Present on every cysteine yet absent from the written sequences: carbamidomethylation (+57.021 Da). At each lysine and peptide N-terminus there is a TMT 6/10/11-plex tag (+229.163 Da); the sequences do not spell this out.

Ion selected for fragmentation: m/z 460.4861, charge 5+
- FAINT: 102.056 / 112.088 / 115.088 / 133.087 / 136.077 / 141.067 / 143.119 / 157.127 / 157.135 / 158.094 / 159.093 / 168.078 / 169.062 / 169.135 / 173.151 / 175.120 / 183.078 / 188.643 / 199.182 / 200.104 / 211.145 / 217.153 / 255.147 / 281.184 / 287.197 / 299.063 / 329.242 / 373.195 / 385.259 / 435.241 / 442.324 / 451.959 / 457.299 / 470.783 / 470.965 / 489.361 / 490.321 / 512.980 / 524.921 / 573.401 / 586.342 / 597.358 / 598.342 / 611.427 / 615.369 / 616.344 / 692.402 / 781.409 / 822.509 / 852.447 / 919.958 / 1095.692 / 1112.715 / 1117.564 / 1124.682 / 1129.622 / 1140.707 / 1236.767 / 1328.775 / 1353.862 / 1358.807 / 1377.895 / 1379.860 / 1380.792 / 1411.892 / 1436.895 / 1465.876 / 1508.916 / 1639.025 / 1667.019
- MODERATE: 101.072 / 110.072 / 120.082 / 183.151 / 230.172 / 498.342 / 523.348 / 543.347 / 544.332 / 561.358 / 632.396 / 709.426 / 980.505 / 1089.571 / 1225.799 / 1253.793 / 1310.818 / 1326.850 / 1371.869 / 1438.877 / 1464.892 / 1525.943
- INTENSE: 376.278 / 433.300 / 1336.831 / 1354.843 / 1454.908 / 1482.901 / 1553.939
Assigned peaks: 101.072 (immonium Q), 112.088 (immonium R-17), 159.093 (immonium W), 188.643 (y1^2+), 200.104 (internal-QA), 217.153 (y2^2+), 230.172 (intact tag), 281.184 (y3^2+), 287.197 (b1), 376.278 (y1), 433.300 (y2), 543.347 (y3-18), 544.332 (y3-17), 561.358 (y3), 615.369 (y4-17), 632.396 (y4), 692.402 (y11-18^2+), 1112.715 (a6), 1140.707 (b6), 1225.799 (a7), 1236.767 (b7-17), 1253.793 (b7), 1326.850 (a8), 1336.831 (b8-18), 1354.843 (b8), 1454.908 (a9), 1464.892 (b9-18), 1465.876 (b9-17), 1482.901 (b9), 1525.943 (a10), 1553.939 (b10), 1639.025 (a11), 1667.019 (b11)
Proposed peptide: GKRPGWLTQALAQGK, probability 99%
Chemical formula: C96[13C]12H179N26[15N]3O25
Error: +0.0 ppm
Matched intensity: 68%
Cleavages seen: 10 of 14
Taxon: Cupriavidus necator
Measured neutral mass: 2297.394 Da

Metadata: Sample species: Cupriavidus necator H16. Recorded for this sample: strain: H16; material: cells. Proteins were digested with trypsin. MS/MS acquired on Q Exactive. These are deconvoluted peaks, so an ion of higher charge, the precursor included, can appear at its 1+ m/z.